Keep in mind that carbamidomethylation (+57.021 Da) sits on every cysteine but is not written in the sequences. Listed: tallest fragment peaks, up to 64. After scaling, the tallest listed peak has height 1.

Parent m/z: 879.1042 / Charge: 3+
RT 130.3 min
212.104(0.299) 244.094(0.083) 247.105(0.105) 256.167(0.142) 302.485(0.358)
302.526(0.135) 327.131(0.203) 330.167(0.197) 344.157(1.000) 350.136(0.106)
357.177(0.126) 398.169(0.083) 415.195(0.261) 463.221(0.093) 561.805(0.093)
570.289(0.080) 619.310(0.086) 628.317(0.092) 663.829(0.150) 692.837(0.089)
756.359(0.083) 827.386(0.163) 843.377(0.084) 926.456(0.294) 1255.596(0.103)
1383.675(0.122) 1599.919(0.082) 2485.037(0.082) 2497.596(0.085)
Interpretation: AIAANEADAVTLDAGLVYDAYLAPNN
Confidence: probable, 90%
Other candidates: none
PTMs: none | Calculated mass: 2634.2813 Da | Error: +3.6 ppm | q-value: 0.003 | From protein: Serotransferrin (TF, P02787) | Protein's organism: Homo sapiens | Neutral mass: 2634.291 Da | Termini: one end was not made by the enzyme
Ion assignments: 212.104 -> internal PN | 244.094 -> internal NE | 247.105 -> y2 | 256.167 -> b3 | 327.131 -> y3-NH3 | 330.167 -> internal TLD | 344.157 -> y3 | 350.136 -> internal YDA | 357.177 -> internal ADAV | 398.169 -> y4-NH3 | 415.195 -> y4 | 463.221 -> internal DAYL | 570.289 -> b6 | 756.359 -> b8 | 827.386 -> b9 | 926.456 -> b10 | 1255.596 -> b13 | 1383.675 -> b15

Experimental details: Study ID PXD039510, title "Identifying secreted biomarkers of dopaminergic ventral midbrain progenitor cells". Sample: Homo sapiens. Sample conditions: method: label-free LC-MS/MS, Q Exactive HF-X. The digesting enzyme was trypsin. MS/MS fragmentation: HCD.